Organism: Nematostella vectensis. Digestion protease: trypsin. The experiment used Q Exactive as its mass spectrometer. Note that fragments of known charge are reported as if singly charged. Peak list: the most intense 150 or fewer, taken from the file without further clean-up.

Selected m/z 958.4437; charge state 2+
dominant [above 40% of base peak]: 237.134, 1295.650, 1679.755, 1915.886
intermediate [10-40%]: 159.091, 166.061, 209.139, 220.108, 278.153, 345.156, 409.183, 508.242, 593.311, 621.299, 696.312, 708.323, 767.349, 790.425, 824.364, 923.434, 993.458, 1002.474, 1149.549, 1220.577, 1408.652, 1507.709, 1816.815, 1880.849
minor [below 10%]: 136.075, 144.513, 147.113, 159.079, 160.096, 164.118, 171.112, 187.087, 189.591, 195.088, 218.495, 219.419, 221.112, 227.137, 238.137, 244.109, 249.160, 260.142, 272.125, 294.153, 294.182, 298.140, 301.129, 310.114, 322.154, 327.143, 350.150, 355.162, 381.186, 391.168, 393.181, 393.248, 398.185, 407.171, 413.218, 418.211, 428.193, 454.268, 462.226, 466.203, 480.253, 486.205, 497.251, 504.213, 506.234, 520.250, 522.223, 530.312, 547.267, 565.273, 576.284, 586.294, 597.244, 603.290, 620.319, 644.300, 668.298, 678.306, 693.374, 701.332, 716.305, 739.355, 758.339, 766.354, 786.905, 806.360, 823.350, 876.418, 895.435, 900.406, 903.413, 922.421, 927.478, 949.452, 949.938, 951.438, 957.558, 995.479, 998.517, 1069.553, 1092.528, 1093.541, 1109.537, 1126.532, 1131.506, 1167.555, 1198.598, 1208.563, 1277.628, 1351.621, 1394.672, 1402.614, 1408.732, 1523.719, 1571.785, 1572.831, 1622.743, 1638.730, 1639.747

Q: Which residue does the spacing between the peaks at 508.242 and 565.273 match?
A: Gap of 57.031 observed, consistent with residue mass 57.021 for glycine (G).

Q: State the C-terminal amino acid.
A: Lysine, i.e. K.

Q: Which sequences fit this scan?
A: VHGDVGMAGVAVDSVEDMK, very high, 99%

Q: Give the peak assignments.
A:
147.113 → y1
171.112 → int(VA)
195.088 → int(HG)
209.139 → a2
237.134 → b2
238.137 → b2 M+1
260.142 → y2-18
272.125 → int(GDV)
278.153 → y2
294.153 → b3
310.114 → int(HGD)
381.186 → a4
391.168 → b4-18
393.181 → y3
409.183 → b4
462.226 → b10(2+)
480.253 → a5
504.213 → y4-18
508.242 → b5
522.223 → y4
547.267 → b12(2+)
565.273 → b6
603.290 → y5-18
621.299 → y5
678.306 → b7-18
696.312 → b7
708.323 → y6
739.355 → a8
767.349 → b8
806.360 → b9-18
823.350 → y7
824.364 → b9
900.406 → y18-17(2+)
922.421 → y8
923.434 → b10
949.452 → precursor-18(2+)
949.938 → precursor-17(2+)
993.458 → y9
1092.528 → y10
1093.541 → b12
1149.549 → y11
1208.563 → b13
1220.577 → y12
1351.621 → y13
1394.672 → b15
1408.652 → y14
1507.709 → y15
1523.719 → b16
1622.743 → y16
1638.730 → b17
1639.747 → b17 M+1
1679.755 → y17
1816.815 → y18
1915.886 → precursor

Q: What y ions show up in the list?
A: y1, y2, y3, y4, y5, y6, y7, y8, y9, y10, y11, y12, y13, y14, y15, y16, y17 and y18.

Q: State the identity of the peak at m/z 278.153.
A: The peak at m/z 278.153 is assigned to y2, which represents the last 2 residues (MK), charge 1+.

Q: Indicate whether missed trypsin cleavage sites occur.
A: No site was missed.

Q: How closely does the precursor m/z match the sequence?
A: From the calculated m/z, 958.4481, an error of -4.5 ppm follows.